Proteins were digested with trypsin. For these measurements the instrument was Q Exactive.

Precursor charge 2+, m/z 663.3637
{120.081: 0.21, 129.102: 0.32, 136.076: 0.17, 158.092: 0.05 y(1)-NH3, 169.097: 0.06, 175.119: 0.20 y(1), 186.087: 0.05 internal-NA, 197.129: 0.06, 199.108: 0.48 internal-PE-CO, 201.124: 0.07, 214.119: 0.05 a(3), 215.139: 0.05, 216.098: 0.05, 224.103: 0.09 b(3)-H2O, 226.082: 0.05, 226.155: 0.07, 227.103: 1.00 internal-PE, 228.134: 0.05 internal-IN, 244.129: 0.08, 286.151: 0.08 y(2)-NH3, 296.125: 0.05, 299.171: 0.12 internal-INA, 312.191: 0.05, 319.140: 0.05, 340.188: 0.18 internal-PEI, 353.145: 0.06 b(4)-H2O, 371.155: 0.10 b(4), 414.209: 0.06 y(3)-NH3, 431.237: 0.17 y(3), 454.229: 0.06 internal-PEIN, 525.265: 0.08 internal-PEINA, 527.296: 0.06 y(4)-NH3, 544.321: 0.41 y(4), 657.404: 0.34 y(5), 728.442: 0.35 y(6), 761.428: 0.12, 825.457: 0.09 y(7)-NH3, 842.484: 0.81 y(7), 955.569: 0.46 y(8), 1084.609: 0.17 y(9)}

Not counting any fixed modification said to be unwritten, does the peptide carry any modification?
No, there is none to report.

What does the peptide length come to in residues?
It has 12 residues.

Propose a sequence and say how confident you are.
GSPEINAILQQR
ID confidence: 0.99

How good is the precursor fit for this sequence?
Compared with the calculated m/z (663.3622), the error amounts to +2.2 ppm.